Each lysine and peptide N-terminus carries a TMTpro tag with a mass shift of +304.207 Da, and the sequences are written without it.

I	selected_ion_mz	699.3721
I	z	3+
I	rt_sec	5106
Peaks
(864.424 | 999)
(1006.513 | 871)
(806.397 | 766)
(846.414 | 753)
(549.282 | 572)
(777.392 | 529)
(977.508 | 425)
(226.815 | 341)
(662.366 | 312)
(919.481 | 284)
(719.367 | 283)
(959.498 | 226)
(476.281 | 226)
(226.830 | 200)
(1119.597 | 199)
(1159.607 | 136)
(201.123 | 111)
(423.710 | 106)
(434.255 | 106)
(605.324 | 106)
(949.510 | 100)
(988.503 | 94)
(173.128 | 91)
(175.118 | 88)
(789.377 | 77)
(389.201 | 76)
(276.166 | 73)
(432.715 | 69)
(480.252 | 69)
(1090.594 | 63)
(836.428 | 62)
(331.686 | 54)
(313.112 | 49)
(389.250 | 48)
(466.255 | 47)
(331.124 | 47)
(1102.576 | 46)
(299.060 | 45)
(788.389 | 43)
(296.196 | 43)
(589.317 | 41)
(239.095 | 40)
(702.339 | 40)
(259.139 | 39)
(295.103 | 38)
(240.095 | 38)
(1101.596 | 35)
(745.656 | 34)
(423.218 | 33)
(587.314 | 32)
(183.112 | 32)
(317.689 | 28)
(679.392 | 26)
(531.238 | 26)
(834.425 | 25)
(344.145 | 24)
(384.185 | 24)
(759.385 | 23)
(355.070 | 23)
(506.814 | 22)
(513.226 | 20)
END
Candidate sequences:
1) EDIDSLLSLSNESLTR [0.99]
Formula: C82[13C]7H151N21[15N]2O34
Calculated mass: 2095.0969 Da
Error: -1.2 ppm
Bond coverage: 15 of 15
From protein: Aconitate hydratase (acnA, Q6MIH9)
Order not shown by the fragments: none
Marked peaks:
173.128 int. SL-CO
175.118 y1
183.112 int. SL-H2O
201.123 int. SL
259.139 y2-NH3
276.166 y2
313.112 int. SNE-H2O
331.124 int. SNE
344.145 int. DID
389.250 y3
434.255 b1
476.281 y4
549.282 b2
587.314 y5-H2O
605.324 y5
662.366 b3
702.339 y6-NH3
719.367 y6
759.385 b4-H2O
777.392 b4
788.389 y7-H2O
789.377 y7-NH3
806.397 y7
836.428 a5
846.414 b5-H2O
864.424 b5
919.481 y8
949.510 a6
959.498 b6-H2O
977.508 b6
988.503 y9-H2O
1006.513 y9
1090.594 b7
1101.596 y10-H2O
1102.576 y10-NH3
1119.597 y10
1159.607 b8-H2O

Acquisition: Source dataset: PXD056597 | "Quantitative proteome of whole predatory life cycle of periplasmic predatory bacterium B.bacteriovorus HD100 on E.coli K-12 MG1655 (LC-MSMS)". organism=Bdellovibrio bacteriovorus HD100. Sample details: strain: HD100 and K-12 MG1655; material: cell pellet; genotype: wild type; medium: Ca/HEPES buffer. Proteolysis was carried out with trypsin. Instrument | Orbitrap Fusion Lumos.